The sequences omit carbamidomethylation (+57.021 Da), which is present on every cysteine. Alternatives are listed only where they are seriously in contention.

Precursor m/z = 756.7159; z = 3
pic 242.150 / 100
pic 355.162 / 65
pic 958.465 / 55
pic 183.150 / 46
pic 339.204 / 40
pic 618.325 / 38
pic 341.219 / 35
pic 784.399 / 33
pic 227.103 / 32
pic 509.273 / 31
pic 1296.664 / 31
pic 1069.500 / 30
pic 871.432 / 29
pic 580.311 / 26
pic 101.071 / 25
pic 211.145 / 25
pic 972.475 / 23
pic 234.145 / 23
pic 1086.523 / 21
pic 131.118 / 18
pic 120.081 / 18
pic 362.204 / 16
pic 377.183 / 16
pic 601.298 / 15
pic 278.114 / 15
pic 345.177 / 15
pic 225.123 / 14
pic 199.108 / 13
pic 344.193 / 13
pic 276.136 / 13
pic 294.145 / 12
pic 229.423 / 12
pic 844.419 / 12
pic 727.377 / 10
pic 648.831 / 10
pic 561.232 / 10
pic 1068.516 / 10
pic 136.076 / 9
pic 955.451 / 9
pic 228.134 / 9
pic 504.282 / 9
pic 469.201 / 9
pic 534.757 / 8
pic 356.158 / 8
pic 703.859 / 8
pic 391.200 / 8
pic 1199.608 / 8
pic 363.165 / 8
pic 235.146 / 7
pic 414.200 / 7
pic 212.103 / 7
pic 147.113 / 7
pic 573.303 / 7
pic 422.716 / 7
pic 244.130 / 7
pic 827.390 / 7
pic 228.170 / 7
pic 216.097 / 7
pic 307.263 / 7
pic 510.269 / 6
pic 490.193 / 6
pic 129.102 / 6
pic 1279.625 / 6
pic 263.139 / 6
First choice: IQVYNPEQPLQSSGFAFQSK
Reliability: 0.50
Runners-up: LQVYNPEQPLQSSGFAFQSK [0.50]
The sequence fits with Ile and with Leu.
Neutral mass: 2267.126 Da
What each peak is, assuming the first:
242.150,b2
355.162,PEQ internal
958.465,y9
183.150,PL-CO internal
339.204,QPL internal
618.325,b5
341.219,b3
784.399,y7
227.103,PE internal
509.273,y4
1296.664,y12
1069.500,y10-NH3
871.432,y8
580.311,y5
101.071,imm(Q)
211.145,PL internal
972.475,b8
234.145,y2
1086.523,y10
120.081,imm(F)
362.204,y3
377.183,VYN internal
601.298,b5-NH3
278.114,YN internal
345.177,y3-NH3
225.123,b2-NH3
199.108,PE-CO internal
344.193,y3-H2O
276.136,FQ internal
844.419,b7
727.377,y6
648.831,y12 2+
1068.516,y10-H2O
136.076,imm(Y)
955.451,b8-NH3
228.134,QV internal
504.282,b4
469.201,NPEQ internal
534.757,y10-H2O 2+
703.859,y13-H2O 2+
391.200,QVY internal
1199.608,y11
363.165,FQS internal
235.146,VY-CO internal
212.103,NP internal
147.113,y1
827.390,b7-NH3
216.097,QS internal
129.102,y1-H2O
1279.625,y12-NH3
263.139,VY internal

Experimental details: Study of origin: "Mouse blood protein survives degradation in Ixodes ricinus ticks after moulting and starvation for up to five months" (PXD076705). Biological source: Ixodes ricinus. The proteins had been digested by trypsin. Fragmentation was carried out by HCD, with Q Exactive HF as the instrument.